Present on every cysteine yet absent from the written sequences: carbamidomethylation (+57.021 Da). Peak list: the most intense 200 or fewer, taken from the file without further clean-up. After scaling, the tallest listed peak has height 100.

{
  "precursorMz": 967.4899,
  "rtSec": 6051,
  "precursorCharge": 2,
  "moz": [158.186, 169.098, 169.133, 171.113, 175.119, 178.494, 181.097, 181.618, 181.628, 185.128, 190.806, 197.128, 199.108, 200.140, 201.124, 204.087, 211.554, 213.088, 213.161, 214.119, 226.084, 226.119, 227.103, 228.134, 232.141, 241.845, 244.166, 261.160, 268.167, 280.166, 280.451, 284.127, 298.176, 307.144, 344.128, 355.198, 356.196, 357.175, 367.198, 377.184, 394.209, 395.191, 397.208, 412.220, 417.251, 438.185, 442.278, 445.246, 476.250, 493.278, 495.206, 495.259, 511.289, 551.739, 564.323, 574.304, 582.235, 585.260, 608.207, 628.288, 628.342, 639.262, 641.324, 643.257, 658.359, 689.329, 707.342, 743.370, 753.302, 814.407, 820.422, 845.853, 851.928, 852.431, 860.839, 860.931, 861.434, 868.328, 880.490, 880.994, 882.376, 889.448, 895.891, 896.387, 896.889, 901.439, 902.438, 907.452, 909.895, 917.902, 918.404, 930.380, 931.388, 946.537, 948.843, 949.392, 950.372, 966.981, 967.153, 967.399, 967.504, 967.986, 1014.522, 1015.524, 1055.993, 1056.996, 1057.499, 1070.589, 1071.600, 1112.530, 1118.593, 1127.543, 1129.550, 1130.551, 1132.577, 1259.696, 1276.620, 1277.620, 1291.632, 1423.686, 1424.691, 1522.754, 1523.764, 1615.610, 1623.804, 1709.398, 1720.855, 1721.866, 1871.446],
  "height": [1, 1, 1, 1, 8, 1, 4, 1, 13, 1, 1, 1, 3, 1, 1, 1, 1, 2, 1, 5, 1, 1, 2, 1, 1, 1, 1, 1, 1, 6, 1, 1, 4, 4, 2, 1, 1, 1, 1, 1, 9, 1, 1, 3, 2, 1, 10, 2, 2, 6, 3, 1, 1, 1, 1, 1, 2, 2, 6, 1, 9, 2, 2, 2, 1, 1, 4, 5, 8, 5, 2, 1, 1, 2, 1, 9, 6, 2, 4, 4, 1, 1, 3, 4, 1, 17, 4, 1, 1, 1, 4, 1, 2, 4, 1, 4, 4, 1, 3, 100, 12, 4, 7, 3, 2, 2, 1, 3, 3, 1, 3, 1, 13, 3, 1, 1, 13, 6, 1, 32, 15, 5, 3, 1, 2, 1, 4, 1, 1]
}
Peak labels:
175.119	y1 +R
232.141	y2 +G
442.278	y4 +PL
628.342	y6 +GE
743.370	y7 +D
814.407	y8 +A
901.439	y9 +S
1014.522	y10 +I
1129.550	y11 +D
1276.620	y12 +F
1423.686	y13 +F
1522.754	y14 +V
1623.804	y15 +T
1720.855	y16 +P
860.931	y16²⁺
214.119	b2 +VN
412.220	b4 +PT
511.289	b5 +V
658.359	b6 +F
1112.530	y11-NH3
851.928	y16-H2O²⁺
394.209	b4-H2O
395.191	b4-NH3
493.278	b5-H2O
641.324	b6-NH3
171.113	internal LG
181.097	internal PT-H2O
199.108	internal PT
201.124	internal TV
227.103	internal EP
268.167	internal PLG
280.166	internal PTV-H2O
284.127	internal GEP
298.176	internal PTV
397.208	internal GEPL
445.246	internal PTVF
495.259	internal TVFF
707.342	internal PTVFFD
852.431	y16-H2O²⁺ M+1
861.434	y16²⁺ M+1
902.438	y9 M+1
1015.524	y10 M+1
1130.551	y11 M+1
1277.620	y12 M+1
1424.691	y13 M+1
1523.764	y14 M+1
1721.866	y16 M+1
Candidates, best first:
1) VNPTVFFDISADGEPLGR (confidence 99%)
Elemental formula: C87H132N22O28
Calculated mass: 1932.9581 Da
Precursor mass error: +3.7 ppm
Precursor neutral mass: 1932.965 Da

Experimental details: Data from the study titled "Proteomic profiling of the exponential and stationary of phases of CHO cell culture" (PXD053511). The sample comes from Cricetulus griseus. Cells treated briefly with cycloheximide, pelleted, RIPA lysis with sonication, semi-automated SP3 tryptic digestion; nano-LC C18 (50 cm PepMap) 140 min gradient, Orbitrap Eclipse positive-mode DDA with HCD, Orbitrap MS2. The sample: strain: CHO-K1GS (non-antibody producing); material: cell pellet; medium: CD FortiCHO with 4 mM L-glutamine; treatment: cycloheximide before harvest; dose: 100 µg/ml for 5 min; time: 96 h (exponential phase). Protease used: trypsin. Instrument: Orbitrap Eclipse (fragmentation by HCD).